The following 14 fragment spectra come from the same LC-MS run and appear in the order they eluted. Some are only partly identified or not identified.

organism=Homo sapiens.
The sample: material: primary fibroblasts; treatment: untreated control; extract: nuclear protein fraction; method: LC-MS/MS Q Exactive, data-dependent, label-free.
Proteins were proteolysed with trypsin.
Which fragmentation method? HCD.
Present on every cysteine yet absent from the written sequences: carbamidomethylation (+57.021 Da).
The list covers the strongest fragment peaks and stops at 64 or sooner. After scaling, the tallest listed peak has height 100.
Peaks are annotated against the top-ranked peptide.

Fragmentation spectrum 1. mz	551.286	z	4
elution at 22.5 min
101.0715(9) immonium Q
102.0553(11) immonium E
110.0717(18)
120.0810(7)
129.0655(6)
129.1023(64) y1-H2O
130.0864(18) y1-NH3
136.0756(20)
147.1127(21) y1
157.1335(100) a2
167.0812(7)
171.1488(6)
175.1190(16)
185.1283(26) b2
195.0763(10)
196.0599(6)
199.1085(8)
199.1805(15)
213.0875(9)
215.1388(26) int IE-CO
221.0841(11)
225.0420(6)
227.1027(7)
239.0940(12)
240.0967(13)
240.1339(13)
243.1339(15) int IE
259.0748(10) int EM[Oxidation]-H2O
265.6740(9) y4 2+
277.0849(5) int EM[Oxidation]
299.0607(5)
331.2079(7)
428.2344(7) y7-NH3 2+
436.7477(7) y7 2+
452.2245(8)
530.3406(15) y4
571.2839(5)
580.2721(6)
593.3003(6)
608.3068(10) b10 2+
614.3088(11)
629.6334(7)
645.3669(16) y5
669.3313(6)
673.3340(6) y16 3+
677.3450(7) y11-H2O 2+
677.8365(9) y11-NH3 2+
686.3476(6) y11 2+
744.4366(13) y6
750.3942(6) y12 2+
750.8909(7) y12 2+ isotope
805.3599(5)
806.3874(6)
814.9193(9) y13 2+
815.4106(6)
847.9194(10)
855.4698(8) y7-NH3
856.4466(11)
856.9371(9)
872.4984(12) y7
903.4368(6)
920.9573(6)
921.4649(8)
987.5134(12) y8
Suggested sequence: ALIEM[Oxidation]EKQQQDQVDRNIK (high, 99%)
Formula: C91H156N28O33S
Species: Homo sapiens
Precursor neutral mass: 2201.115 Da

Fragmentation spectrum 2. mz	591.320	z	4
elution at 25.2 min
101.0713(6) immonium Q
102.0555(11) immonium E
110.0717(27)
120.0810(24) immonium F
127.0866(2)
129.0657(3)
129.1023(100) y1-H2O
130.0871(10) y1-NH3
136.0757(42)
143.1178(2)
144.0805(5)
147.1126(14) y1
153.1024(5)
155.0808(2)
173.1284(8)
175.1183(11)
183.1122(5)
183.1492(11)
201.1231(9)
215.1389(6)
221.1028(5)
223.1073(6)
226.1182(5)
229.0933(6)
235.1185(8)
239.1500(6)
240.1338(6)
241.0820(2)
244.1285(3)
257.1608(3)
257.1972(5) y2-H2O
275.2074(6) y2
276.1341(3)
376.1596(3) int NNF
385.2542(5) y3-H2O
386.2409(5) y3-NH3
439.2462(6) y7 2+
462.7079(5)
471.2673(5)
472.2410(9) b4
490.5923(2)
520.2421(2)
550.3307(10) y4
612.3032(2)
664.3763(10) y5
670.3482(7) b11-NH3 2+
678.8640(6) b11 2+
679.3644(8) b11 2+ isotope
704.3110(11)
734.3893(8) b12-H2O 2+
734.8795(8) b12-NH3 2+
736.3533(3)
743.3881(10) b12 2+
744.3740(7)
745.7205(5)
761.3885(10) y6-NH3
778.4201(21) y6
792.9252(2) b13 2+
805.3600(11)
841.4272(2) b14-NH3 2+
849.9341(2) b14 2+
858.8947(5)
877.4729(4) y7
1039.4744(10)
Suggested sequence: KVEDKKKELEEEVNNFQKK (fairly high, 90%)
Formula: C103H172N28O35
Species: Homo sapiens
Precursor neutral mass: 2361.251 Da

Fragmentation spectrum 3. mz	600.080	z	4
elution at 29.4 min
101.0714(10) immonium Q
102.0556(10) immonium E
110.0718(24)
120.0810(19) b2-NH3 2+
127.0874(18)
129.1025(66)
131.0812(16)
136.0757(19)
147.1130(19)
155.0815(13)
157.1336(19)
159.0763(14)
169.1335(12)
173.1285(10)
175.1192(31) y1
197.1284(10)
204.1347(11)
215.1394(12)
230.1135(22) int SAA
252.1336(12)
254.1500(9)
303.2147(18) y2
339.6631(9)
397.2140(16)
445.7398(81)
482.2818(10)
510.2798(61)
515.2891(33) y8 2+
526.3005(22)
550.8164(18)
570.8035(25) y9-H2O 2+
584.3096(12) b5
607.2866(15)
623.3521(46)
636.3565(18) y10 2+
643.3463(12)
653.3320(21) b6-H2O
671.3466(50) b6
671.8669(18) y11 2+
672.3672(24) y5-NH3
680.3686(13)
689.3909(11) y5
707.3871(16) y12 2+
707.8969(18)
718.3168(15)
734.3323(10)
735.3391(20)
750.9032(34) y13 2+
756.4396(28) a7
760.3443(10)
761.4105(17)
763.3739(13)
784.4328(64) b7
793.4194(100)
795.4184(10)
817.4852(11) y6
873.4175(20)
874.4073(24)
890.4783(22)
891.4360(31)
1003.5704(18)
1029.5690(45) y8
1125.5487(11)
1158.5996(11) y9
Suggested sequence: VREAQSLISAAIEPDKKEEKR (fairly high, 90%)
Formula: C102H177N31O35
Species: Homo sapiens
Precursor neutral mass: 2396.291 Da

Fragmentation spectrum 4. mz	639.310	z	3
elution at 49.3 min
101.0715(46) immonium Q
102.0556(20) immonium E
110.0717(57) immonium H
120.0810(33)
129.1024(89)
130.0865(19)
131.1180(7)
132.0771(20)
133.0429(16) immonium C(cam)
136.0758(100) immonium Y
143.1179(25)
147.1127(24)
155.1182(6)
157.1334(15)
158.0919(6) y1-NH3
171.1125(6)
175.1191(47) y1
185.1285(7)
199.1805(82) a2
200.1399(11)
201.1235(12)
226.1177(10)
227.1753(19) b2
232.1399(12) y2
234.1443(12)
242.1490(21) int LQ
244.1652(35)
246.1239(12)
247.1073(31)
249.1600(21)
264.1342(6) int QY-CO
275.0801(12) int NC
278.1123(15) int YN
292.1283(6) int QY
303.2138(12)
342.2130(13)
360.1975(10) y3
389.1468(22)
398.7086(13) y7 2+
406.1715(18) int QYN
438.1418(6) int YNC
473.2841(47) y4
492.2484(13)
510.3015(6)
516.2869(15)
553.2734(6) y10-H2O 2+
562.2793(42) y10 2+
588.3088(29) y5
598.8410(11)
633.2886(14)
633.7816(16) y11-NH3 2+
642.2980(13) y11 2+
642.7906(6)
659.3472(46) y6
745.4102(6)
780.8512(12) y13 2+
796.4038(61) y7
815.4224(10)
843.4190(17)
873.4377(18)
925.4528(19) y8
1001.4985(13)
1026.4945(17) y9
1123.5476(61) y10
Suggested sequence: LLQYNCPTEHADLQGR via the M+1 peak (fairly high, 90%)
Formula: C81H127N25O27S
Species: Homo sapiens
Precursor neutral mass: 1914.908 Da (M+1 peak)

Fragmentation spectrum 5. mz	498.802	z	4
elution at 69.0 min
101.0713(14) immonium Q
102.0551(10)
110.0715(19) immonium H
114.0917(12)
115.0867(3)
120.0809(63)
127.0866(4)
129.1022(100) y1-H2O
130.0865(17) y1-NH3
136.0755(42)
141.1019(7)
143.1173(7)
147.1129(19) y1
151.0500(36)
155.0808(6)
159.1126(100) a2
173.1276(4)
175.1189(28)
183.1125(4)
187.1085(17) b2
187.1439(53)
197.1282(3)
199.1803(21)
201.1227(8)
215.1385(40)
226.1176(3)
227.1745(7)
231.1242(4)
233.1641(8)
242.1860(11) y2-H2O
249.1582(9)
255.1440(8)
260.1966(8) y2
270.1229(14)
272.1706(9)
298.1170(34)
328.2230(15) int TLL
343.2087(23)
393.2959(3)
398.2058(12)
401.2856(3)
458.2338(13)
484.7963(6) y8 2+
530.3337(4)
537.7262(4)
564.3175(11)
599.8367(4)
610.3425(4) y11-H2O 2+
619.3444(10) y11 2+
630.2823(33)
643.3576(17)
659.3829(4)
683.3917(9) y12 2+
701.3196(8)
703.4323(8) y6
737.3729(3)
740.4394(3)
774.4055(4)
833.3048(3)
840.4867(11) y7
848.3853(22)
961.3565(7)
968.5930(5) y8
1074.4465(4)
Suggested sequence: SVTLLIKGPN[Deamidated]KHTLTQIK (fairly high, 90%)
Formula: C90H158N24O26
Species: Homo sapiens
Precursor neutral mass: 1991.179 Da

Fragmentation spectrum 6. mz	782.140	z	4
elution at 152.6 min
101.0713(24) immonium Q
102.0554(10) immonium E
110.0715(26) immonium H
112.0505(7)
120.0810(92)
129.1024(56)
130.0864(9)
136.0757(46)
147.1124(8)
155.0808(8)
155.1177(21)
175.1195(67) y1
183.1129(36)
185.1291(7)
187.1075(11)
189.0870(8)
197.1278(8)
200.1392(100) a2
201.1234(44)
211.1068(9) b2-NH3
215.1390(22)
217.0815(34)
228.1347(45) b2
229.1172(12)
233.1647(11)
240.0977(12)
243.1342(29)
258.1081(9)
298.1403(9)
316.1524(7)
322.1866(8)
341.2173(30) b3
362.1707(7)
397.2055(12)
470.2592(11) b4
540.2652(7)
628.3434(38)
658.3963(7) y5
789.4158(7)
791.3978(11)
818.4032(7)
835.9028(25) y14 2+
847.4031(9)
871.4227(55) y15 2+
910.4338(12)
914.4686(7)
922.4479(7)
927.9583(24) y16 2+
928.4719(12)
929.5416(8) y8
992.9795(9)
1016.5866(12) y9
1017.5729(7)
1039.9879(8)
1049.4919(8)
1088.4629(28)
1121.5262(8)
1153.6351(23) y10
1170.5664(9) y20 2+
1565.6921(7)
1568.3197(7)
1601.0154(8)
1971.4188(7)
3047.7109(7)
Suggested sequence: NLLEVSEVEQELACQNDHSSALQNIKR via the M+1 peak (fairly high, 90%)
Formula: C129H214N40O48S
Species: Homo sapiens
Precursor neutral mass: 3124.531 Da (M+1 peak)

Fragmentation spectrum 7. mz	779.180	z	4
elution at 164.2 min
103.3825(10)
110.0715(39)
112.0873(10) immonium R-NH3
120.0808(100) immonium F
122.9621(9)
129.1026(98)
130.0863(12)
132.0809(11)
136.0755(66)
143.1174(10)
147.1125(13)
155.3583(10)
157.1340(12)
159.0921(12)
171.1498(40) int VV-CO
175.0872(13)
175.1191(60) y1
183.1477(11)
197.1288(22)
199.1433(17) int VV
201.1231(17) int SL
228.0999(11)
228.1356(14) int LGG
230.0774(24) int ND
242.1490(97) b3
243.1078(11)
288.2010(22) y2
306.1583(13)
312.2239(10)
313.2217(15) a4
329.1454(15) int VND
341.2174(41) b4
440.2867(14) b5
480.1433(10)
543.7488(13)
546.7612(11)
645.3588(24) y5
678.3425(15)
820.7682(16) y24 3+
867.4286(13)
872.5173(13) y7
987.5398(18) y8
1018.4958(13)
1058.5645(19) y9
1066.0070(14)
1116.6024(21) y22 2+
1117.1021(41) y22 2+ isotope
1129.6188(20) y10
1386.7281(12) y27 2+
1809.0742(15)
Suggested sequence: GALVVVNDLGGDFKGVGKGSLAADKVVEEIR via the M+1 peak (medium, 80%); or GALVVVN[Deamidated]DLGGDFKGVGKGSLAADKVVEEIR (very low, 10%)
Either deamidation, or the instrument picked a heavier isotope.
Species: Homo sapiens
Precursor neutral mass: 3112.691 Da (M+1 peak)

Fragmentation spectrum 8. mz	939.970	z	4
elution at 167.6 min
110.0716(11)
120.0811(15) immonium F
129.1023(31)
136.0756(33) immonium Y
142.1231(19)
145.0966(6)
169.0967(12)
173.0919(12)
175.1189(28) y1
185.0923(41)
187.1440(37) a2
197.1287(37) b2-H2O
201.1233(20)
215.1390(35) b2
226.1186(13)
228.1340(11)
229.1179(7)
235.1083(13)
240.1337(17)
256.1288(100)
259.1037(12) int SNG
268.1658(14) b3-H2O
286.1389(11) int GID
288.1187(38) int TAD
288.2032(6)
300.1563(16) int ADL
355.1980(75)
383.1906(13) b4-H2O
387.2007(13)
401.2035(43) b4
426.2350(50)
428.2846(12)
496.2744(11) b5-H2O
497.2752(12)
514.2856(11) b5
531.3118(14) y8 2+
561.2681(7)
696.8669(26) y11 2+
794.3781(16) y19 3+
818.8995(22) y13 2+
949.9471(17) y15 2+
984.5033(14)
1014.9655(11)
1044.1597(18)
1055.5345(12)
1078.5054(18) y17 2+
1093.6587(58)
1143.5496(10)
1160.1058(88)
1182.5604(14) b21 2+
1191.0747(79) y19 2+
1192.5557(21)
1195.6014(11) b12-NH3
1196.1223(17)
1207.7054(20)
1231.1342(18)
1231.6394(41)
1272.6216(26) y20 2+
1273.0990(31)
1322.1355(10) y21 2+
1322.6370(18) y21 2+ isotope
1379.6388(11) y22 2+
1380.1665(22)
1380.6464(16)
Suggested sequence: ITADLLSNGIDVYPQKEFDEDSEDRLVNEKFR via the M+1 peak (fairly high, 85%); or something unlisted (very low, 15%)
Formula: C164H255N43O58
Species: Homo sapiens
Precursor neutral mass: 3755.851 Da (M+1 peak)

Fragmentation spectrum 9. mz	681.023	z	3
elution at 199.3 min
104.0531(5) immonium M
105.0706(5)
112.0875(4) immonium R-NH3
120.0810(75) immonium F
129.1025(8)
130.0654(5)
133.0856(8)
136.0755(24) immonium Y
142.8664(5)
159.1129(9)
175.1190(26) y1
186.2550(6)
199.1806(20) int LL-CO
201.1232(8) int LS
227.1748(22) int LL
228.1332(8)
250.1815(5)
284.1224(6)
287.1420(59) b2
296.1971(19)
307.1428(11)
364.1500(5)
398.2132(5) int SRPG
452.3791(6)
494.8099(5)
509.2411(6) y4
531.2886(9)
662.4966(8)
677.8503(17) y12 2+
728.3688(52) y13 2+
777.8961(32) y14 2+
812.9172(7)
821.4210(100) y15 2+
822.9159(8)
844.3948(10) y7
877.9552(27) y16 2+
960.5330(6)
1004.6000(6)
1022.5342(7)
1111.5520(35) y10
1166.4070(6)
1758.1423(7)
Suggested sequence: [Acetyl]-MLLSVTSRPGISTFGYNR (high, 99%)
Formula: C90H145N25O27S
Species: Homo sapiens
Precursor neutral mass: 2040.047 Da

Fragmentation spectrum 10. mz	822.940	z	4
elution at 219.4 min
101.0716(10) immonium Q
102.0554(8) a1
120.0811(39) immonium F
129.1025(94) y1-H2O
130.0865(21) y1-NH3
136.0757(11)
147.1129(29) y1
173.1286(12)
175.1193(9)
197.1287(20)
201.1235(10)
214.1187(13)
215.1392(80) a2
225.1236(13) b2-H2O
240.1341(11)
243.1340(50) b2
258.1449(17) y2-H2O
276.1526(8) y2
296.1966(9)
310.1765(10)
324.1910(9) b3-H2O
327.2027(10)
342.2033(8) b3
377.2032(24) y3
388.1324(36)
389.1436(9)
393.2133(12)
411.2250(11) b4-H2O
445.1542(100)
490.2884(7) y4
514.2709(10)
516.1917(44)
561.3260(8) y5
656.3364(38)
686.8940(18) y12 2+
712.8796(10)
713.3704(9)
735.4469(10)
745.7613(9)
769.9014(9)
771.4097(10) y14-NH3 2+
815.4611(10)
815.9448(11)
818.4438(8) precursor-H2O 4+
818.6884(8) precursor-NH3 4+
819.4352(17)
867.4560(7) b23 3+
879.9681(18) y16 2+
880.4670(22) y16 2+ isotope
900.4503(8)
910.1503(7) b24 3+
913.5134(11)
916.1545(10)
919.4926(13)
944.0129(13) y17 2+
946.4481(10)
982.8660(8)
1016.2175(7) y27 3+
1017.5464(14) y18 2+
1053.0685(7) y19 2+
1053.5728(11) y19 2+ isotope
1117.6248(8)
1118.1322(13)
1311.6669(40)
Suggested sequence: ELVSLKQEQ[Deamidated]QAFKEAADTERLALQALTEK (very low, 25%); or ELVSLKQ[Deamidated]EQQAFKEAADTERLALQALTEK (very low, 25%); or ELVSLKQEQQ[Deamidated]AFKEAADTERLALQALTEK (very low, 20%); or ELVSLKQEQQAFKEAADTERLALQALTEK via the M+1 peak (very low, 20%)
Species: Homo sapiens
Precursor neutral mass: 3287.731 Da

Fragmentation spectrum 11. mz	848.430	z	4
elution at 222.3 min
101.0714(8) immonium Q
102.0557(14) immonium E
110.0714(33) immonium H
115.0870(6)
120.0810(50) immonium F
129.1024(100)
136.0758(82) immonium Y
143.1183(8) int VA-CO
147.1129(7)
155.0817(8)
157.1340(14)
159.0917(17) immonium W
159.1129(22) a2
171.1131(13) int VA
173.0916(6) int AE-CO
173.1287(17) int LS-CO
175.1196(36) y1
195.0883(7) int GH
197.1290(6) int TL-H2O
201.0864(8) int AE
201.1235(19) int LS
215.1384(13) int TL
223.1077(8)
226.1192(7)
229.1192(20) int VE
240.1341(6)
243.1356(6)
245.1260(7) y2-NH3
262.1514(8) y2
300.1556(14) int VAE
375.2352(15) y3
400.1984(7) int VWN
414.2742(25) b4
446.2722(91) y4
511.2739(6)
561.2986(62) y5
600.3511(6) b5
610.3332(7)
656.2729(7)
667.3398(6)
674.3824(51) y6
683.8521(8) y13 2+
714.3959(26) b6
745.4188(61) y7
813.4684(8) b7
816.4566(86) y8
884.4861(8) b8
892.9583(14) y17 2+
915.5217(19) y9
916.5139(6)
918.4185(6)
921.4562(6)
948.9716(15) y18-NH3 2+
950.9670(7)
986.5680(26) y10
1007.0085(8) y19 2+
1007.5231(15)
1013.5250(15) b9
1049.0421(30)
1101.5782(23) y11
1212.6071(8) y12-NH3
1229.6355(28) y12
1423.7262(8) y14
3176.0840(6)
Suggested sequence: SVKVWNVAEN[Deamidated]SYVETLFGHQDAVAALDALSR (fairly high, 90%); or SVKVWNVAENSYVETLFGHQDAVAALDALSR via the M+1 peak (very low, 5%)
Either deamidation, or the instrument picked a heavier isotope.
Formula: C151H232N40O49
Species: Homo sapiens
Precursor neutral mass: 3389.691 Da

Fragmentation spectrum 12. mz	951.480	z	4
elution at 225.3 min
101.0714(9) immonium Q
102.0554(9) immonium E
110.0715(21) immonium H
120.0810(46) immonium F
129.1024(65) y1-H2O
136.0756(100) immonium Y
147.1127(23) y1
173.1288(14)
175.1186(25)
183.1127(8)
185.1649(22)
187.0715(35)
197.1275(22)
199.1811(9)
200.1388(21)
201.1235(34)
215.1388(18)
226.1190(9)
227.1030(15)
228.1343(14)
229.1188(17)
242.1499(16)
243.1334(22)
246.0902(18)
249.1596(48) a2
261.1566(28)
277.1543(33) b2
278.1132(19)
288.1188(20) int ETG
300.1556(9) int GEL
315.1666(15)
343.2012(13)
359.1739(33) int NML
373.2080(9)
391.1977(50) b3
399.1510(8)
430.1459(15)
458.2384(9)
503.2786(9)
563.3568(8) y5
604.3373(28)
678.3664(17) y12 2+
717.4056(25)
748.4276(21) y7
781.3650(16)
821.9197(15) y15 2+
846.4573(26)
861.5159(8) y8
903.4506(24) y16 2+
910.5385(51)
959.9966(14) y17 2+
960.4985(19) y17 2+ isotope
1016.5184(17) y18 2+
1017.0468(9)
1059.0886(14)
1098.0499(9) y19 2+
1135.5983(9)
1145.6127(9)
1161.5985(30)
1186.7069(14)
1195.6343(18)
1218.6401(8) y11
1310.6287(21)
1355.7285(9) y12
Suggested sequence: LYNMLVETGELENTYIIYTADHGYHIGQFGLVK via the M+1 peak (fairly high, 90%)
Formula: C175H261N41O52S
Species: Homo sapiens
Precursor neutral mass: 3801.891 Da (M+1 peak)

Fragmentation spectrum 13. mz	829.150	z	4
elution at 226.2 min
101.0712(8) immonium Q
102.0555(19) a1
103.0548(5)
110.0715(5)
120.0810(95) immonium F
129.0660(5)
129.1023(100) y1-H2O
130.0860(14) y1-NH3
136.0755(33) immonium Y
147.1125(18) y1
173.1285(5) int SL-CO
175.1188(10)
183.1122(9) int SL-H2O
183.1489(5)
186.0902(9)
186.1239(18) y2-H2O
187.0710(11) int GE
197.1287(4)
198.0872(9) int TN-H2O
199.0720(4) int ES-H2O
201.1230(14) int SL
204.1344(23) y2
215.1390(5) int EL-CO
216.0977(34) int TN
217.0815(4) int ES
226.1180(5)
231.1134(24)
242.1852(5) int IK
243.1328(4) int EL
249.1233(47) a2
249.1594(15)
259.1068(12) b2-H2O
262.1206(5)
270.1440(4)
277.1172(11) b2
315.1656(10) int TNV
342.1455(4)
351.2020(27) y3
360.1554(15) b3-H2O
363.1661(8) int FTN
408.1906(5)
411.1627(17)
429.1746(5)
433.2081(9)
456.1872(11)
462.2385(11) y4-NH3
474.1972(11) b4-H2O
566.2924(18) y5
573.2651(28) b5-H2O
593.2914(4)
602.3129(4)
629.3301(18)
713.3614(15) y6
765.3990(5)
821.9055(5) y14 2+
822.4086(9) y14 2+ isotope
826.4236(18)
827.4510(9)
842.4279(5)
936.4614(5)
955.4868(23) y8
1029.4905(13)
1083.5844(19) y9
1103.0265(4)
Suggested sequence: EFTNVYIKN[Deamidated]FGEEVDDESLKELFSQFGK (fairly high, 85%); or something unlisted (very low, 15%)
Formula: C151H221N33O51
Species: Homo sapiens
Precursor neutral mass: 3312.571 Da

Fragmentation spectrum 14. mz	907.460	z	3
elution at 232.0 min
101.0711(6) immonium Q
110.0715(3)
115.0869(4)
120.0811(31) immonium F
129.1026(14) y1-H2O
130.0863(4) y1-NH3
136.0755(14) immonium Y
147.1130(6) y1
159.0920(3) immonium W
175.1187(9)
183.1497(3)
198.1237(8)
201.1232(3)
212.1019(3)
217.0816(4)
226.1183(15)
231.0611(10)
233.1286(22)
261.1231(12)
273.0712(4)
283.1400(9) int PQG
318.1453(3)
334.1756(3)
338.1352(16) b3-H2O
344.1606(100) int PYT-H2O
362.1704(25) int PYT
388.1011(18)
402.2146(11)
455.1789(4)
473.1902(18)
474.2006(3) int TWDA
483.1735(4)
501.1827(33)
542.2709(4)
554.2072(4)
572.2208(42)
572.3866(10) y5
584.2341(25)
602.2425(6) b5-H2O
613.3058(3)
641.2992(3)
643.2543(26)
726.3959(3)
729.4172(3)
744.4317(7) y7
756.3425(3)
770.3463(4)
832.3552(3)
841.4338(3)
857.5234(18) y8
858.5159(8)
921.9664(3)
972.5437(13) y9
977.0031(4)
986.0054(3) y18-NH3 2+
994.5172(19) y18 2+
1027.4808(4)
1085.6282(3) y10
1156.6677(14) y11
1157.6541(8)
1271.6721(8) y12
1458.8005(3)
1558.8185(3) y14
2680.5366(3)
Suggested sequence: Q[Deamidated]EPYTLPQGFTWDALDLGDRGVLK (medium, 70%); or QEPYTLPQGFTWDALDLGDRGVLK via the M+1 peak (very low, 20%)
Either deamidation, or the instrument picked a heavier isotope.
Species: Homo sapiens
Precursor neutral mass: 2719.358 Da